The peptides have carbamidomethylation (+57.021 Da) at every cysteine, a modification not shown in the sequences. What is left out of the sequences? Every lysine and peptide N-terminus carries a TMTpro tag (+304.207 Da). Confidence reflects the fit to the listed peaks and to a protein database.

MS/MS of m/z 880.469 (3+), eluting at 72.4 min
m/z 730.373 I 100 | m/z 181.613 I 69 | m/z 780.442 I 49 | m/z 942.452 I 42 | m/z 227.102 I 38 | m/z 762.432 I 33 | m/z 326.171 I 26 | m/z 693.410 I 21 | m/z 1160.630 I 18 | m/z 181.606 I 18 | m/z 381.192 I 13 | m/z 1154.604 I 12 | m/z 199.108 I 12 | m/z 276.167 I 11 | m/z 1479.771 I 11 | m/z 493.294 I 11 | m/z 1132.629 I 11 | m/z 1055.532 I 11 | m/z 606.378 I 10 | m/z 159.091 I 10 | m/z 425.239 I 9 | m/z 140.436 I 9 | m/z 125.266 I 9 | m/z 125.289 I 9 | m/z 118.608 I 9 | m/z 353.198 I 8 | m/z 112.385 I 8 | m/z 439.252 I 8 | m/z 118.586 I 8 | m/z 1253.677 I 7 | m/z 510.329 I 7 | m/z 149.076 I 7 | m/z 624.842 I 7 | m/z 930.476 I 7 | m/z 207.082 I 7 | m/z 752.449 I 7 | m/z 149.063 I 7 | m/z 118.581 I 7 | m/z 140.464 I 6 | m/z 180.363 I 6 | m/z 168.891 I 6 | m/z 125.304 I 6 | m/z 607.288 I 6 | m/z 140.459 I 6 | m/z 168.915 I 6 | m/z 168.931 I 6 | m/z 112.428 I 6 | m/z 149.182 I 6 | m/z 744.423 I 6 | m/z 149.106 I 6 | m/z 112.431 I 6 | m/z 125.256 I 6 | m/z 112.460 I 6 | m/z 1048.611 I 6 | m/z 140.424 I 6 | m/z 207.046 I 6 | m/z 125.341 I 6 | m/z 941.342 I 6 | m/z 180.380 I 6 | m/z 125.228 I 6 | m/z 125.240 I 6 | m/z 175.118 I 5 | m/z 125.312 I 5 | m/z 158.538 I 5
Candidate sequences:
1. TSLSSPPWPEVVLPDPVEETR [99%]
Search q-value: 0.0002 | Species: Homo sapiens
Explained peaks: 175.118 = y1, 276.167 = y2, 730.373 = y6, 942.452 = y8, 1055.532 = y9, 1154.604 = y10, 1253.677 = y11, 1479.771 = y13, 930.476 = y16++, 493.294 = b2, 606.378 = b3, 693.410 = b4, 780.442 = b5, 1160.630 = b8, 762.432 = b5-H2O, 752.449 = a5, 1132.629 = a8, 199.108 = internal PE-CO, 227.102 = internal PE, 326.171 = internal PEV, 381.192 = internal PPW, 425.239 = internal PEVV, 607.288 = internal PPWPE, 159.091 = immonium W

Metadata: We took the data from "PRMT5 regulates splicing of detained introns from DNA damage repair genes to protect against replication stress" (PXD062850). The sample comes from Homo sapiens. The study asks why Merkel cell carcinoma cells are sensitive to PRMT5 inhibition. Cells were treated with a PRMT5 inhibitor for 4, 8 or 12 days and profiled by multiplexed TMT proteomics, alongside CRISPR screening and transcriptome analysis of detained intron splicing. Experimental condition: material: Merkel cell carcinoma cells. Enzymatic digestion was performed using trypsin. The measurements used Orbitrap Eclipse as the mass spectrometer and HCD for fragmentation.